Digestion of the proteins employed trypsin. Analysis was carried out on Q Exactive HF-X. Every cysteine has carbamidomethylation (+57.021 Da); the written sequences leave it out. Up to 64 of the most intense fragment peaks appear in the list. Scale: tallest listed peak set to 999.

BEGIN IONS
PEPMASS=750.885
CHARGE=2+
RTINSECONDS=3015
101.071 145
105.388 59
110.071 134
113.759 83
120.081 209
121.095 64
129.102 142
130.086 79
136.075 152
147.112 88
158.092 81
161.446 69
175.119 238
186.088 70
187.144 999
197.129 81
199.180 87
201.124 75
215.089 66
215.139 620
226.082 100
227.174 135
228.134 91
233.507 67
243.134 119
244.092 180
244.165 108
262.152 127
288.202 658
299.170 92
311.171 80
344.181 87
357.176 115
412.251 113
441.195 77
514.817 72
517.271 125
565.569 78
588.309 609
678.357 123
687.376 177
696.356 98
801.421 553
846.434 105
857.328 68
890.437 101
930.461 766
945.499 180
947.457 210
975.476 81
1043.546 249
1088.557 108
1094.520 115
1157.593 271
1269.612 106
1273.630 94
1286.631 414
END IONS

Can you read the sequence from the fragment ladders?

The precursor appears at m/z 750.885 with charge 2+; its neutral mass is 1499.755 Da.

The y series is read from the C-terminus and starts from water plus a proton (19.018):
y1 175.119: +156.101 = R
y2 288.202: +113.083 = L/I
y4 517.271: +229.069 = tentatively D + N, order unknown
y5 588.309: +71.038 = A
y6 687.376: +99.067 = V
y7 801.421: +114.045 = N
y8 930.461: +129.040 = E
y9 1043.546: +113.085 = L/I
y10 1157.593: +114.047 = N
y11 1286.631: +129.038 = E
Gap from the last y ion to MH+: 214.13 = tentatively L/I + T, order unknown

Start at 1.007 (a proton) and follow the b series from the N-terminus:
b2 215.139: +214.132 = tentatively L/I + T, order unknown
b3 344.181: +129.042 = E

Reading, N- to C-terminus: <gap 214.132>ENLENVA<gap 229.069>LR (unresolved stretches are given as masses). Read L as L or I.

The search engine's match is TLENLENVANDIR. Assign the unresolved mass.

- TL: calculated 214.132, observed 214.132
- ND: calculated 229.070, observed 229.069
Calculated mass 1499.758 Da; observed 1499.755 Da.

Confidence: confident
Fragment assignments: 187.144 (a(2)), 930.461 (y(8)), 288.202 (y(2)), 215.139 (b(2)), 588.309 (y(5)), 801.421 (y(7)), 1286.631 (y(11)), 1157.593 (y(10)), 1043.546 (y(9)), 175.119 (y(1)), 244.092 (int. EN), 687.376 (y(6)), 517.271 (y(4)), 243.134 (int. LE), 357.176 (int. LEN), 1269.612 (y(11)-NH3), 226.082 (int. EN-H2O), 228.134 (int. NL), 344.181 (b(3)), 158.092 (y(1)-NH3), 197.129 (b(2)-H2O), 441.195 (b(4)-NH3), 186.088 (int. AN)
Probable co-eluting peptide: GGQYFGPDGFGEIR (2+, m/z 750.35): 678.357 (y(6)), 890.437 (y(8)), 947.457 (y(9)), 1094.520 (y(10))